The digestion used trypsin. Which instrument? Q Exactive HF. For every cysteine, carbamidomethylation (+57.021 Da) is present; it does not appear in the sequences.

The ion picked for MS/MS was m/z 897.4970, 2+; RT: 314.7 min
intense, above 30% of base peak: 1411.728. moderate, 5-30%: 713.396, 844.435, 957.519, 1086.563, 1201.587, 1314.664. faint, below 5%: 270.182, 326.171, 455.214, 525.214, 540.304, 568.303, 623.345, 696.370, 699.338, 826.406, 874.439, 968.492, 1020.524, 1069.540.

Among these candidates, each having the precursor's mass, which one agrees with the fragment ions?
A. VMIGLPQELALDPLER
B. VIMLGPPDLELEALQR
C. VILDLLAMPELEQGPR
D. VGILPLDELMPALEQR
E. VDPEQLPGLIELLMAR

D, namely VGILPLDELMPALEQR. b and y ions matched: 0 for A, 1 for B, 0 for C, 8 for D and 0 for E.

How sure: firm, 99%
Peak identities: 270.182 = b3, 326.171 = internal PLD, 455.214 = internal PLDE, 568.303 = internal PLDEL, 696.370 = y6-NH3, 699.338 = internal PLDELM, 713.396 = y6, 844.435 = y7, 957.519 = y8, 1069.540 = y9-NH3, 1086.563 = y9, 1201.587 = y10, 1314.664 = y11, 1411.728 = y12